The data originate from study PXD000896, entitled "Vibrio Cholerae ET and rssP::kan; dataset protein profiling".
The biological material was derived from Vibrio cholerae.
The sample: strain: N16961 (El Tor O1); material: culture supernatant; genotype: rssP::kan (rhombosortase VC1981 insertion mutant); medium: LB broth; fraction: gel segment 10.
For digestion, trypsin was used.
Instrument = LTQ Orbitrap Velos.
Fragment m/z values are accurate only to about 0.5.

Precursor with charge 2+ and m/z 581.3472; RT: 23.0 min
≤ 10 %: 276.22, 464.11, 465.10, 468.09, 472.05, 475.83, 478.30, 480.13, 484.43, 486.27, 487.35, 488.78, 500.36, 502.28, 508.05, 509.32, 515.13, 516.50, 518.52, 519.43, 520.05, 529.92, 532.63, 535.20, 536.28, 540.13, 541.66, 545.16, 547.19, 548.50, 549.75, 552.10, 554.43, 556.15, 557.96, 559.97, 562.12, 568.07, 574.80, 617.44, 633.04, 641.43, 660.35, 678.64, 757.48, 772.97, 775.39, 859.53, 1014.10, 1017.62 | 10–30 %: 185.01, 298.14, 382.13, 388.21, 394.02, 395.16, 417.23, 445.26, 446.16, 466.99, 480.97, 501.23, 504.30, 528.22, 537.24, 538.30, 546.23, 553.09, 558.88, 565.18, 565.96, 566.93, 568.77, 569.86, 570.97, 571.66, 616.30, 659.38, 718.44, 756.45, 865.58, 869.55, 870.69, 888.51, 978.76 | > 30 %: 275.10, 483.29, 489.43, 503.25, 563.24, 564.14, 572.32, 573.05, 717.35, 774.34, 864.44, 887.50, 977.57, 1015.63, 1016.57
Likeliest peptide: LALFTLDIKQ (high)
Modified residues: none; Chemical formula: C55H92N12O15; Precursor mass error: -0.6 ppm
Interpreted peaks:
b(2) 185.01
y(2) 275.10
b(3) 298.14
y(3) 388.21
a(4) 417.23
b(4) 445.26
y(4)-NH3 486.27
y(8)(2+) 489.43
y(4) 503.25
y(4) iso1 504.30
b(5)-H2O 528.22
b(5) 546.23
b(5) iso1 547.19
precursor-H2O(2+) 572.32
y(5) 616.30
y(5) iso1 617.44
b(6)-H2O 641.43
b(6) 659.38
b(6) iso1 660.35
y(6) 717.35
y(6) iso1 718.44
b(7)-H2O 756.45
b(7) 774.34
b(7) iso1 775.39
a(8) 859.53
y(7) 864.44
y(7) iso1 865.58
b(8)-H2O 869.55
b(8)-H2O iso1 870.69
b(8) 887.50
b(8) iso1 888.51
y(8) 977.57
y(8) iso1 978.76
b(9) 1015.63
b(9) iso1 1016.57